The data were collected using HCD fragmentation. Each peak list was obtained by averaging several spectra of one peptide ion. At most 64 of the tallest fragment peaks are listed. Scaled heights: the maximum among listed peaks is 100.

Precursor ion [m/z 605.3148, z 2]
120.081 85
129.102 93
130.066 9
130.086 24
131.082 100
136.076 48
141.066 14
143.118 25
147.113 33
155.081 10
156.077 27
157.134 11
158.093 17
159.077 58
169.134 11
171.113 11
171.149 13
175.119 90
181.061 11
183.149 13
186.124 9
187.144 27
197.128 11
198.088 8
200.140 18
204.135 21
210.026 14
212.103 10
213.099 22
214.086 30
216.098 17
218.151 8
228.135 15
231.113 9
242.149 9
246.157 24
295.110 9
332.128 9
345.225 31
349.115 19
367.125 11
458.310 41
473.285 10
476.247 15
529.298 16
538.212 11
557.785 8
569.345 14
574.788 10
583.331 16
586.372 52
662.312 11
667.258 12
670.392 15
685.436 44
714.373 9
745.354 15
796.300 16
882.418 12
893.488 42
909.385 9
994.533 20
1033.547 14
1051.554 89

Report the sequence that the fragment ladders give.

Charge 2+ and m/z 605.3148 put the neutral mass of the precursor at 1208.615 Da.

Stepping through the y ions from the C-terminus, beginning from water plus a proton (19.018):
y1 175.119: +156.101 = R
y2 246.157: +71.038 = A
y3 345.225: +99.068 = V
y4 458.310: +113.085 = L/I
y5 586.372: +128.062 = Q
y6 685.436: +99.064 = V
y7 893.488: +208.052 = Y(+44.99)
y8 994.533: +101.045 = T
y9 1051.554: +57.021 = G
Difference between MH+ and the last y ion: 158.07 = a mass that would fit A + S, or G + T

b series from the N-terminal end, starting value H+ (1.007):
b2 159.077: +158.070 = a mass that would fit A + S, or G + T
b3 216.098: +57.021 = G

Putting the steps together: [gap 158.070]GTY(no2)VQLVAR. This is not a full sequence. Read L as L or I.

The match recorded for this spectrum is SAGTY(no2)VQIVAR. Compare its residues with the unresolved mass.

158.070 Da is SA, whose residues add up to 158.069.
The whole peptide comes to 1208.615 Da, against 1208.615 measured.

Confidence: 99%
Fragment assignments: 131.082 a2; 136.076 Imm-Y; 141.066 b2-H2O; 143.118 internal VA-CO; 158.093 y1-NH3; 159.077 b2; 171.113 internal VA; 175.119 y1; 198.088 b3-H2O; 200.140 internal VQ-CO; 216.098 b3; 228.135 internal VQ; 242.149 internal QI; 246.157 y2; 345.225 y3; 349.115 internal GTY(no2)-H2O; 367.125 internal GTY(no2); 458.310 y4; 569.345 y5-NH3; 586.372 y5; 685.436 y6; 893.488 y7; 994.533 y8; 1033.547 y9-H2O; 1051.554 y9